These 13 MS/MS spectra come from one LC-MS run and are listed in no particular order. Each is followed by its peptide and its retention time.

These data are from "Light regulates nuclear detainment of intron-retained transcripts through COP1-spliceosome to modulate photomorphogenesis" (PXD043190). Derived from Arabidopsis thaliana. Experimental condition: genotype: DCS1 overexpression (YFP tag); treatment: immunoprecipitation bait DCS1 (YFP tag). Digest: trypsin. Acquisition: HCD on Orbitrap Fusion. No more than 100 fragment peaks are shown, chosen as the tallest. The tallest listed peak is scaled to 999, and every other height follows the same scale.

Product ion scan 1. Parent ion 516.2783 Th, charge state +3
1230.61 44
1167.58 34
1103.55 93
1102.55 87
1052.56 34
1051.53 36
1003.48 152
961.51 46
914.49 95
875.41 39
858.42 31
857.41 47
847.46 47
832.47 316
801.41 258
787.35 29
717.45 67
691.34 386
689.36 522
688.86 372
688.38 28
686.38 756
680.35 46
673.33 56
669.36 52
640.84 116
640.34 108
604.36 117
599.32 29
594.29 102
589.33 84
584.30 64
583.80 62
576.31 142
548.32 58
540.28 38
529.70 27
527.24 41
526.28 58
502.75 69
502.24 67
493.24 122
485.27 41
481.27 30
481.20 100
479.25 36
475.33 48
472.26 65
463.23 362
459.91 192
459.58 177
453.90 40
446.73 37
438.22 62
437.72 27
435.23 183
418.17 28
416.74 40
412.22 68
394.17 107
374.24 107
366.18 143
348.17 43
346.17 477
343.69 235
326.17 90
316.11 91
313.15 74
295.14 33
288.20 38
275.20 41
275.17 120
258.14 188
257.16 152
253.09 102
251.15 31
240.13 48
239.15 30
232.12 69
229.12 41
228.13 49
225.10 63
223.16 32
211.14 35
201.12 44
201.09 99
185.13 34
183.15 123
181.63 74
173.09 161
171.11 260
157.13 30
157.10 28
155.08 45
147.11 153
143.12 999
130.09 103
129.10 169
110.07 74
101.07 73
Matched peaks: y1 +K = 147.11, y2 +Q = 275.17, y3 +V = 374.24, y5 +SQ = 589.33, y6 +P = 686.38, y6²⁺ = 343.69, y7 +D = 801.41, y8 +I = 914.49, y9²⁺ +H = 526.28, y10²⁺ +D = 583.80, y11²⁺ +L = 640.34, y12²⁺ +P = 688.86, y12³⁺ = 459.58, b2 +AV = 171.11, y1-H2O = 129.10, y1-NH3 = 130.09, y2-H2O = 257.16, y2-NH3 = 258.14, y4-NH3 = 485.27, y6-NH3 = 669.36, y12-NH3²⁺ = 680.35, a2 = 143.12, int(PSQ-H2O) = 295.14, int(PSQ) = 313.15, int(PLD) = 326.17, int(LDH) = 366.18, int(PSQV) = 412.22, int(PLDH) = 463.23, int(DHID) = 481.20, int(PSQVQ) = 540.28, int(PLDHI) = 576.31, int(PLDHID) = 691.34, Q immonium = 101.07, H immonium = 110.07, y12³⁺ isotope = 459.91, y10²⁺ isotope = 584.30, y11²⁺ isotope = 640.84, y12²⁺ isotope = 689.36
Assignment: AVPLDHIDPSQVQK (99%)
RT (min): 54.2

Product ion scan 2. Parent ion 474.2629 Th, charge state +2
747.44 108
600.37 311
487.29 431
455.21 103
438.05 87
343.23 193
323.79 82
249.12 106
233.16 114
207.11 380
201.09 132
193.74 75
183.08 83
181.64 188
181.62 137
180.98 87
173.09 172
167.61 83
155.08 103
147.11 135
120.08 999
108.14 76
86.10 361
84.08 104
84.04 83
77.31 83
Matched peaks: y1 +K = 147.11, y3 +PV = 343.23, y5 +GS = 487.29, y6 +L = 600.37, y7 +F = 747.44, b2 +EA = 201.09, b2-H2O = 183.08, a2 = 173.09, E-H2O immonium = 84.04, K-NH3 immonium = 84.08, L/I immonium = 86.10, F immonium = 120.08
Assignment: EAFLGSPVK (99%)
RT (min): 51.0

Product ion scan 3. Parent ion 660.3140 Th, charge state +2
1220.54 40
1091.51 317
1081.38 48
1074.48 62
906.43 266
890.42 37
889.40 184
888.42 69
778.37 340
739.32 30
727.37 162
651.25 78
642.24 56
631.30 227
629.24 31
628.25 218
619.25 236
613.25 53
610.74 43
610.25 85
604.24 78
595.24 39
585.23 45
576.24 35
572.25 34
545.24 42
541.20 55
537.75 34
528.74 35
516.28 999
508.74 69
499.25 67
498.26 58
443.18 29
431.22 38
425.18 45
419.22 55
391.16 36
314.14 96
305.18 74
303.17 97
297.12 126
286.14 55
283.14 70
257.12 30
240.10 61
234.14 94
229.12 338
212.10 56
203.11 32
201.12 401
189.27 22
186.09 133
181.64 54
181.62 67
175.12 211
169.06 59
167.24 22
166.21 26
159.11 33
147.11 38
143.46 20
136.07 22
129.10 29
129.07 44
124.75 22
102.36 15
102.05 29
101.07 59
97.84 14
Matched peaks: y1 +K = 147.11, y2 +S = 234.14, y3 +A = 305.18, y4 +N = 419.22, y5 +P = 516.28, y6 +D = 631.30, y7 +F = 778.37, y8 +Q = 906.43, y10 +GQ = 1091.51, y11 +E = 1220.54, b2 +VE = 229.12, b3 +G = 286.14, y1-H2O = 129.10, y5-H2O = 498.26, y5-NH3 = 499.25, y8-H2O = 888.42, y8-NH3 = 889.40, y9-H2O²⁺ = 508.74, y10-NH3 = 1074.48, y10-NH3²⁺ = 537.75, a2 = 201.12, int(GQ) = 186.09, int(PN) = 212.10, int(QQ) = 257.12, int(PNA) = 283.14, int(GQQ) = 314.14, int(EGQQ) = 443.18, Q immonium = 101.07, E immonium = 102.05
Assignment: VEGQQFDPNASK (99%)
RT (min): 29.6

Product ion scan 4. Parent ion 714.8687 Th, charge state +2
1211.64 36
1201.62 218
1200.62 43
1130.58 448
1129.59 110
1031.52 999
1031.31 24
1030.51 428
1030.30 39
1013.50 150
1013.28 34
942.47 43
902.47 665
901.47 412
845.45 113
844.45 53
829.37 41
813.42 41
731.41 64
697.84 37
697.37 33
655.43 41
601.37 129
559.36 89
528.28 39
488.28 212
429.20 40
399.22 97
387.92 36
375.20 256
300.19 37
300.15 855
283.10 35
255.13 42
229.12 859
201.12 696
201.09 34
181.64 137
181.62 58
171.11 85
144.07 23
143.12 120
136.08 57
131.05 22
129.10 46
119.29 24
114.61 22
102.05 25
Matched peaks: y3 +REA = 375.20, y4 +I = 488.28, y5 +I = 601.37, y7 +NE = 844.45, y8 +G = 901.47, y9 +E = 1030.51, y10 +V = 1129.59, y11 +A = 1200.62, b2 +DL = 229.12, b3 +A = 300.15, b4 +V = 399.22, y2-H2O = 201.09, a2 = 201.12, int(AV-CO) = 143.12, int(AV) = 171.11, E immonium = 102.05
Assignment: DLAVEGNEIIREA (99%)
RT (min): 84.1

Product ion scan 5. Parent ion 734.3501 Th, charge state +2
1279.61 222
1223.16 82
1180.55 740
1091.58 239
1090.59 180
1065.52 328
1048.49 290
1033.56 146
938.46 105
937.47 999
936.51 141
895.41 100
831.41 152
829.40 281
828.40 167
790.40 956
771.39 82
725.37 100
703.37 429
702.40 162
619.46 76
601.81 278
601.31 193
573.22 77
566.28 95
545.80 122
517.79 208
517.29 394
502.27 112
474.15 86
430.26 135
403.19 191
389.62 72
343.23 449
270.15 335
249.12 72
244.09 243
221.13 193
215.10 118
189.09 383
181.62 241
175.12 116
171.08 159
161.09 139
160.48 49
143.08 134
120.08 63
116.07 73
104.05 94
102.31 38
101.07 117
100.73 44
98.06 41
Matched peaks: y3 +PVK = 343.23, y4 +S = 430.26, y5 +S = 517.29, y7 +GE = 703.37, y8 +S = 790.40, y9 +F = 937.47, y10 +Q = 1065.52, y11 +D = 1180.55, y12 +V = 1279.61, b2 +ST = 189.09, b4 +VD = 403.19, y10-NH3 = 1048.49, b2-H2O = 171.08, b3-H2O = 270.15, a2 = 161.09, int(VD) = 215.10, int(DQ) = 244.09, Q immonium = 101.07, F immonium = 120.08
Assignment: STVDQFSGESSPVK (99%)
RT (min): 46.6

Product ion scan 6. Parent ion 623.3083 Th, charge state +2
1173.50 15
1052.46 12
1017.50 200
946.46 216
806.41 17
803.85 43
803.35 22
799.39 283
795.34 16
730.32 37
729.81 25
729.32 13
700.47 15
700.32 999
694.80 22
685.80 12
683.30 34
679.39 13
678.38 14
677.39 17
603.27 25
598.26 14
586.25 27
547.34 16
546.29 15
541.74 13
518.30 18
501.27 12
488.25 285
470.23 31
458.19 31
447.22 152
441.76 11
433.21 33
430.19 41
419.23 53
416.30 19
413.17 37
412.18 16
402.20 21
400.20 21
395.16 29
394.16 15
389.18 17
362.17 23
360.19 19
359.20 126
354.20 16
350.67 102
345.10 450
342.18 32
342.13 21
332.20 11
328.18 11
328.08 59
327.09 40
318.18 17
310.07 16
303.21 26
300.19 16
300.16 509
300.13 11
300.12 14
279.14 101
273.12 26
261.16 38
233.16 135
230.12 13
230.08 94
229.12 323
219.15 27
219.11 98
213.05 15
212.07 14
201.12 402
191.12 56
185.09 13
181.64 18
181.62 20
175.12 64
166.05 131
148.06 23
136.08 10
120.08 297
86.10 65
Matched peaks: y1 +R = 175.12, y3 +PS = 359.20, y4 +E = 488.25, y5 +D = 603.27, y6 +P = 700.32, y6²⁺ = 350.67, y7 +V = 799.39, y7²⁺ = 400.20, y8 +F = 946.46, y9 +A = 1017.50, b2 +DI = 229.12, b3 +A = 300.16, b4 +F = 447.22, b5 +V = 546.29, y3-NH3 = 342.18, y4-H2O = 470.23, y5-NH3 = 586.25, y6-NH3 = 683.30, a2 = 201.12, a4 = 419.23, a5 = 518.30, int(PS) = 185.09, int(AF-CO) = 191.12, int(AF) = 219.11, int(AFV) = 318.18, int(IAF) = 332.20, int(PDE) = 342.13, L/I immonium = 86.10, F immonium = 120.08
Assignment: DIAFVPDEPSR (99%)
RT (min): 69.5

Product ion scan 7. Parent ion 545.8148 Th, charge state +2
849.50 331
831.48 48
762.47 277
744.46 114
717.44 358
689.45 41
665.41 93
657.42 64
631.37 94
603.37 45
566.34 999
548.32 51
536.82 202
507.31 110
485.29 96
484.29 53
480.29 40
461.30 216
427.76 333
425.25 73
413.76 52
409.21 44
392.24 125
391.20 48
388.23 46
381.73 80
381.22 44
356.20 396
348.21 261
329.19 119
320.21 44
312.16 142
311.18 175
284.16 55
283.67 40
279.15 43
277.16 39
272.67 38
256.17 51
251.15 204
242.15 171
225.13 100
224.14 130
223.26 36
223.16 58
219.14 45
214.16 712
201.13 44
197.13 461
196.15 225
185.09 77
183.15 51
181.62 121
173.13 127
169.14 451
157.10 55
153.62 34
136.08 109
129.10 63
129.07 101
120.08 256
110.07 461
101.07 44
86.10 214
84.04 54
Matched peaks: y2 +LS = 219.14, y3 +H = 356.20, y5 +PI = 566.34, y5²⁺ = 283.67, y6 +V = 665.41, y7 +P = 762.47, y7²⁺ = 381.73, y8 +S = 849.50, y8²⁺ = 425.25, b2 +QI = 242.15, b3 +S = 329.19, y2-H2O = 201.13, y5-H2O = 548.32, y7-H2O = 744.46, y8-H2O = 831.48, b2-H2O = 224.14, b2-NH3 = 225.13, b3-H2O = 311.18, b3-NH3 = 312.16, b4-NH3 = 409.21, b5-H2O = 507.31, b7-H2O = 717.44, b8-H2O²⁺ = 427.76, b9-H2O²⁺ = 484.29, a1 = 101.07, a2 = 214.16, precursor-H2O²⁺ = 536.82, int(SP-CO) = 157.10, int(PV-CO) = 169.14, int(SP) = 185.09, int(PV) = 197.13, int(IH-CO) = 223.16, int(IH) = 251.15, int(SPV) = 284.16, int(PIH) = 348.21, int(SPVP) = 381.22, int(PIHL) = 461.30, int(PVPIHL) = 657.42, Q-NH3 immonium = 84.04, L/I immonium = 86.10, H immonium = 110.07
Assignment: QISPVPIHLS (99%)
RT (min): 76.2

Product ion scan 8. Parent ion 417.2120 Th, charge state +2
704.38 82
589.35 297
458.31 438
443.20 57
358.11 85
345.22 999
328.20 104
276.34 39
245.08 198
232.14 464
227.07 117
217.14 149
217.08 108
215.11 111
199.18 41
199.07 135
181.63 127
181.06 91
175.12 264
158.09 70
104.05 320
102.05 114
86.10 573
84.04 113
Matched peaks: y1 +R = 175.12, y2 +G = 232.14, y3 +L = 345.22, y4 +I = 458.31, y5 +M = 589.35, y6 +D = 704.38, b2 +ED = 245.08, y1-NH3 = 158.09, y2-NH3 = 215.11, y3-NH3 = 328.20, b2-H2O = 227.07, b3-H2O = 358.11, a1 = 102.05, a2 = 217.08, E-H2O immonium = 84.04, L/I immonium = 86.10, M immonium = 104.05
Assignment: EDMILGR (99%)
RT (min): 41.2

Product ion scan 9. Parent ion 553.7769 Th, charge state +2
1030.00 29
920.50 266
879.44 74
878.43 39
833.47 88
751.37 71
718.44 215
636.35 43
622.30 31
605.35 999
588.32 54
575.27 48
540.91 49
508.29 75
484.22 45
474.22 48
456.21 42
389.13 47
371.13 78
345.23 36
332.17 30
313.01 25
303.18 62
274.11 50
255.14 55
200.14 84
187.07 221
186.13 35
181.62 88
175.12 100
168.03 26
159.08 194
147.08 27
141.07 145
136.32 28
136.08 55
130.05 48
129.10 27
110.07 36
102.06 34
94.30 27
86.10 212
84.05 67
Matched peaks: y1 +R = 175.12, y3 +AV = 345.23, y4 +Y = 508.29, y5 +P = 605.35, y5²⁺ = 303.18, y6 +L = 718.44, y7 +D = 833.47, y8 +S = 920.50, b2 +GE = 187.07, b3 +S = 274.11, b4 +D = 389.13, y5-NH3 = 588.32, b4-H2O = 371.13, b5-H2O = 484.22, a2 = 159.08, int(PYA) = 332.17, E-H2O immonium = 84.05, L/I immonium = 86.10, E immonium = 102.06, Y immonium = 136.08
Assignment: GESDLPYAVR (99%)
RT (min): 48.9

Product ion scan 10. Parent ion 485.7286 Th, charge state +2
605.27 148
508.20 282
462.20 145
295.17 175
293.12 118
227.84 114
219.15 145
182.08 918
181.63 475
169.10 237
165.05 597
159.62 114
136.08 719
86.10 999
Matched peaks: y1 +Y = 182.08, y2 +L = 295.17, b2 +YE = 293.12, b4 +TN = 508.20, b5 +P = 605.27, int(PA) = 169.10, L/I immonium = 86.10, Y immonium = 136.08
Assignment: YETNPALY (99%)
RT (min): 57.3

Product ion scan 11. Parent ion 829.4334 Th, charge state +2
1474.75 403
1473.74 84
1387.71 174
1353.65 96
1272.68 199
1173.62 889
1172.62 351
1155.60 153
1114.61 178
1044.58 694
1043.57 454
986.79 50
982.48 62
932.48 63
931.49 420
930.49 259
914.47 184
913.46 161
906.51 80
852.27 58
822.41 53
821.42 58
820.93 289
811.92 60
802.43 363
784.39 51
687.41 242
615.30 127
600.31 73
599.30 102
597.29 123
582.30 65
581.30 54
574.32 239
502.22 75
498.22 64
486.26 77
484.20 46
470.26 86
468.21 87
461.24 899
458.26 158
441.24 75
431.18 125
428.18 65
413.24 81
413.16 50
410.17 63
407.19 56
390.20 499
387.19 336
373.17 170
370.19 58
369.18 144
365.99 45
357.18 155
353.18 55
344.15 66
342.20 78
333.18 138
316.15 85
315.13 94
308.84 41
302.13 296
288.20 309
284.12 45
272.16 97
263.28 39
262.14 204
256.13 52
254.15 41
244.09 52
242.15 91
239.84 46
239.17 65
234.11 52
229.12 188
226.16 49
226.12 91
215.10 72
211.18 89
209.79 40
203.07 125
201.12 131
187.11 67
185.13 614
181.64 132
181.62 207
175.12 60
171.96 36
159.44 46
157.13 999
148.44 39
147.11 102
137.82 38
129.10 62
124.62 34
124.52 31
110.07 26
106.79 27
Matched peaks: y1 +K = 147.11, y2 +D = 262.14, y3 +A = 333.18, y4 +G = 390.20, y5 +A = 461.24, y6 +I = 574.32, y7 +L = 687.41, y8 +D = 802.43, y9 +Q = 930.49, y10 +L = 1043.57, y11 +E = 1172.62, y14 +SDV = 1473.74, b2 +AL = 185.13, b3 +S = 272.16, b4 +D = 387.19, b5 +V = 486.26, b6 +E = 615.30, y1-H2O = 129.10, y3-NH3 = 316.15, y4-NH3 = 373.17, y9-NH3 = 913.46, y11-NH3 = 1155.60, b3-H2O = 254.15, b4-H2O = 369.18, b6-H2O = 597.29, a2 = 157.13, a5 = 458.26, precursor-NH3²⁺ = 820.93, int(DV-CO) = 187.11, int(LS) = 201.12, int(SD) = 203.07, int(DV) = 215.10, int(VE) = 229.12, int(LQ) = 242.15, int(QD) = 244.09, int(SDV) = 302.13, int(AGAD) = 315.13, int(VEL) = 342.20, int(DVE) = 344.15, int(LQD) = 357.18, int(DLIA) = 413.24, int(SDVE) = 431.18, int(VELQ) = 470.26, y9-NH3 isotope = 914.47
Assignment: ALSDVELQDLIAGADK (99%)
RT (min): 102.8

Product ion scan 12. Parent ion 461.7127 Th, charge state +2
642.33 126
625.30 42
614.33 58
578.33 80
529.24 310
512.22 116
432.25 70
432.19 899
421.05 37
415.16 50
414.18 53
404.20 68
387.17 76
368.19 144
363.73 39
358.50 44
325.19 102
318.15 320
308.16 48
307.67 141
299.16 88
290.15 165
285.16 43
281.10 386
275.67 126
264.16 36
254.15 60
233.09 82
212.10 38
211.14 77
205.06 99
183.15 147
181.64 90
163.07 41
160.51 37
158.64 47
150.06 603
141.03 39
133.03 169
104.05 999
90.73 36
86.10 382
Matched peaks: y1 +M = 150.06, y2 +M = 281.10, b2 +M(ox)G = 205.06, b3 +I = 318.15, b4 +N = 432.19, b5 +P = 529.24, b6 +I = 642.33, b3-CH4SO = 254.15, b4-CH4SO = 368.19, b4-H2O = 414.18, b4-NH3 = 415.16, b5-NH3 = 512.22, b6-CH4SO = 578.33, b6-NH3 = 625.30, a3 = 290.15, a4 = 404.20, a6 = 614.33, int(PI-CO) = 183.15, int(PI) = 211.14, int(NP) = 212.10, int(INP) = 325.19, L/I immonium = 86.10, M immonium = 104.05
Assignment: M(ox)GINPIMM (99%)
RT (min): 86.0

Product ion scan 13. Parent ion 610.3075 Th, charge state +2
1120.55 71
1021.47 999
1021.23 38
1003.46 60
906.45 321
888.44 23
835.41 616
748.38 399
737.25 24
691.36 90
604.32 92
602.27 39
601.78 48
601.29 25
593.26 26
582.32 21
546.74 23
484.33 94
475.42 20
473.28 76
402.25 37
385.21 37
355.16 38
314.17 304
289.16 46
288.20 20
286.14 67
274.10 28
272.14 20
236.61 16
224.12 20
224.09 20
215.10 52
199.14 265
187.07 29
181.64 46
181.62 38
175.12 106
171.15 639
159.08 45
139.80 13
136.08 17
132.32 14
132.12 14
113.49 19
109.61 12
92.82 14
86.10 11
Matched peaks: y1 +R = 175.12, y2 +N = 289.16, y3 +L = 402.25, y4 +A = 473.28, y5 +M = 604.32, y6 +S = 691.36, y7 +G = 748.38, y8 +S = 835.41, y9 +A = 906.45, y10 +D = 1021.47, y11 +V = 1120.55, b2 +VV = 199.14, b3 +D = 314.17, b4 +A = 385.21, y2-NH3 = 272.14, y9-H2O = 888.44, y10-H2O = 1003.46, a2 = 171.15, int(AS) = 159.08, int(DA) = 187.07, int(VD) = 215.10, int(DAS) = 274.10, int(VDA) = 286.14, L/I immonium = 86.10
Assignment: VVDASGSMALNR (99%)
RT (min): 39.5